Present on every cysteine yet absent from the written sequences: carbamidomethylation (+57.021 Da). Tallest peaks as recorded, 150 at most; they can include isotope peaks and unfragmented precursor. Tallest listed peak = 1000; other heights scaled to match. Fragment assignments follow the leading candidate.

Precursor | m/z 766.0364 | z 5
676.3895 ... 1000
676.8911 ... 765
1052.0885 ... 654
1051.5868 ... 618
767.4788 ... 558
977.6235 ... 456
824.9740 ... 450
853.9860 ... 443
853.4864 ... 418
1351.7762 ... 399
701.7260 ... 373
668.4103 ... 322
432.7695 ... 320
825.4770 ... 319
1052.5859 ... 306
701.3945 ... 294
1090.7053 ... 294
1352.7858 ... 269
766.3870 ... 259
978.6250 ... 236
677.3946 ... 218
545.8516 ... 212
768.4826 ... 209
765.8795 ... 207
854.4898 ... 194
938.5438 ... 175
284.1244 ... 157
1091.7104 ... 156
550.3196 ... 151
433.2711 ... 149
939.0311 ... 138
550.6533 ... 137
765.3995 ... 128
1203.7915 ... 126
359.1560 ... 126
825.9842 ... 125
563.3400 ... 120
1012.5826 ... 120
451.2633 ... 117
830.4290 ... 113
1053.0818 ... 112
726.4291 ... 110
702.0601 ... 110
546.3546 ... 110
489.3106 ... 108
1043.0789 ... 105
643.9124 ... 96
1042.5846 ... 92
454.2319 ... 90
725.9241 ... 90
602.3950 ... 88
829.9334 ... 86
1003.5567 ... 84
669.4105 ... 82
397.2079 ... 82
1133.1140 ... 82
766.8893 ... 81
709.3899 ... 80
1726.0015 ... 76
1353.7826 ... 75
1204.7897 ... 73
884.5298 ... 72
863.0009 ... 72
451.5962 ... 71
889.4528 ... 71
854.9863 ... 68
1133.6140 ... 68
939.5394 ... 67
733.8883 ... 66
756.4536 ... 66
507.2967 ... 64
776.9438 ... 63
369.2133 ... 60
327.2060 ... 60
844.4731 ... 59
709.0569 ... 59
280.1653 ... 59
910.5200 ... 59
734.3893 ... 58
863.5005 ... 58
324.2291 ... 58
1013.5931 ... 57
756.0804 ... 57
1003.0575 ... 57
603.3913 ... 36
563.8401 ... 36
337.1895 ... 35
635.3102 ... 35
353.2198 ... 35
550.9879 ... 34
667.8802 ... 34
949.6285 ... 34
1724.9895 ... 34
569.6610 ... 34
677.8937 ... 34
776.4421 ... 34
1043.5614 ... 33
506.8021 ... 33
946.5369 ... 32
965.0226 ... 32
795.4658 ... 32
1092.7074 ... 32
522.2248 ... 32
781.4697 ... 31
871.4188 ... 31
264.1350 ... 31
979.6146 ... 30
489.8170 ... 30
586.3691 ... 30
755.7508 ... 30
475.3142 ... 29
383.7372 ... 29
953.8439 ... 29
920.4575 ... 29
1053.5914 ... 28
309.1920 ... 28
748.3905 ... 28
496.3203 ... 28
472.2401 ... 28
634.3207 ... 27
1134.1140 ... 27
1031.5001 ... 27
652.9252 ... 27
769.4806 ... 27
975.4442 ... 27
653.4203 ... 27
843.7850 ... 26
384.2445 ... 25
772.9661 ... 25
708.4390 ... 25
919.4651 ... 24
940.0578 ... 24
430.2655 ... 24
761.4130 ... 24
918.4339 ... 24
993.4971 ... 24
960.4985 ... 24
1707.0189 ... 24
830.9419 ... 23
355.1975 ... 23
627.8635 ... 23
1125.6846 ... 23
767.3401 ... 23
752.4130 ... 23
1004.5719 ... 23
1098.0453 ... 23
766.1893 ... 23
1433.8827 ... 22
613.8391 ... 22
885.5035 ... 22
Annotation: 430.2655 (y4), 586.3691 (y5 +R), 884.5298 (y8 +QGI), 1012.5826 (y10 +GA), 506.8021 (y10^2+), 1125.6846 (y11 +L), 563.3400 (y11^2+), 627.8635 (y12^2+ +E), 1351.7762 (y13 +P), 676.3895 (y13^2+), 451.2633 (y13^3+), 725.9241 (y14^2+ +V), 776.4421 (y15^2+ +T), 824.9740 (y16^2+ +P), 550.3196 (y16^3+), 853.4864 (y17^2+ +G), 938.5438 (y19^2+ +GL), 1003.0575 (y20^2+ +E), 1051.5868 (y21^2+ +P), 701.3945 (y21^3+), 1133.1140 (y22^2+ +Y), 755.7508 (y22^3+), 668.4103 (b6), 384.2445 (b7^2+ +V), 432.7695 (b8^2+ +P), 977.6235 (b9 +I), 489.3106 (b9^2+), 1090.7053 (b10 +L), 545.8516 (b10^2+), 1203.7915 (b11 +L), 602.3950 (b11^2+), 652.9252 (b12^2+ +T), 1433.8827 (b13 +E), 781.4697 (b14^2+ +Q), 1724.9895 (b15 +Y), 863.0009 (b15^2+), 667.8802 (y13-17^2+), 844.4731 (y17-18^2+), 1042.5846 (y21-18^2+), 643.9124 (b12-18^2+), 708.4390 (b13-18^2+), 772.9661 (b14-17^2+), 1707.0189 (b15-18), 284.1244 (int PEG), 324.2291 (int PIL), 355.1975 (int GPTV), 359.1560 (int TEQ), 369.2133 (int LGPT), 397.2079 (int PEGL), 454.2319 (int PEGLG), 472.2401 (int LTEQ), 522.2248 (int TEQY), 433.2711 (b8^2+ M+1), 451.5962 (y13^3+ M+1), 489.8170 (b9^2+ M+1), 546.3546 (b10^2+ M+1), 550.6533 (y16^3+ M+1), 550.9879 (y16^3+ M+2), 563.8401 (y11^2+ M+1), 669.4105 (b6 M+1), 676.8911 (y13^2+ M+1), 677.3946 (y13^2+ M+2), 677.8937 (y13^2+ M+3), 701.7260 (y21^3+ M+1), 702.0601 (y21^3+ M+2), 726.4291 (y14^2+ M+1), 756.0804 (y22^3+ M+1), 825.4770 (y16^2+ M+1), 825.9842 (y16^2+ M+2), 853.9860 (y17^2+ M+1), 854.4898 (y17^2+ M+2), 854.9863 (y17^2+ M+3), 863.5005 (b15^2+ M+1), 978.6250 (b9 M+1), 1003.5567 (y20^2+ M+1), 1013.5931 (y10 M+1), 1043.0789 (y21-18^2+ M+1), 1052.0885 (y21^2+ M+1), 1052.5859 (y21^2+ M+2), 1053.0818 (y21^2+ M+3), 1091.7104 (b10 M+1), 1092.7074 (b10 M+2), 1133.6140 (y22^2+ M+1), 1134.1140 (y22^2+ M+2), 1204.7897 (b11 M+1), 1352.7858 (y13 M+1), 1353.7826 (y13 M+2)
Best candidate: VARLLDVPILLTEQYPEGLGPTVPELGAQGIRPVSK, very high, 99%
Modifications: none
Calculated mass: 3825.1404 Da
Share of listed intensity explained: 78%
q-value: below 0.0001
From protein: Isochorismatase domain-containing protein 2A (Isoc2a, P85094)
Location: 47-82
Observed mass: 3825.146 Da
Residues the ladder does not order: V1-D6, G18-L19, G27-A28, Q29-I31, P33-K36

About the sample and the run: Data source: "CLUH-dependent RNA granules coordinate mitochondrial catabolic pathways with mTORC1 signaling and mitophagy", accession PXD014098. Taxon: Mus musculus. Recorded for this sample: material: primary hepatocytes; genotype: liver-specific Cluh knockout. Digestion of the proteins employed trypsin. Run on Q Exactive, fragmented with HCD.